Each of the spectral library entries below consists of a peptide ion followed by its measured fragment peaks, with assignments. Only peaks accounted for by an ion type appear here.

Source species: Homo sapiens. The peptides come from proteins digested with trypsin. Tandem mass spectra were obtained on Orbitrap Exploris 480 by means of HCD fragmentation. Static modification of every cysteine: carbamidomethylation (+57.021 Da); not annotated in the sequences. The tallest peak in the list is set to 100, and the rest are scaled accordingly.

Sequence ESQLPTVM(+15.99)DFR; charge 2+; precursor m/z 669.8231
120.081 8 imm(F)
171.113 6 int PT-CO
173.129 2 int TV-CO
175.119 4 y1
189.087 2 a2
198.087 3 int SQ-H2O
199.071 4 b2-H2O
199.108 2 int PT
201.124 2 int TV
214.155 6 int QL-CO
216.098 4 int SQ
217.082 2 b2
242.150 3 int QL
322.188 19 y2
327.130 43 b3-H2O
329.182 2 int SQL
345.141 30 b3
430.230 2 a4
437.215 2 y3
440.214 5 b4-H2O
441.213 16 y7^2
458.225 6 b4
497.755 2 y8^2
552.779 3 y9-H2O^2
560.239 4 int PTVM(+15.99)D
584.249 6 y4
661.311 2 precursor-NH3^2
683.318 4 y5
720.367 2 y6-CH4SO
784.365 5 y6
817.420 45 y7-CH4SO
863.406 2 y7-H2O
864.395 2 y7-NH3
881.419 100 y7
930.501 4 y8-CH4SO
994.503 10 y8
P(correct): 0.99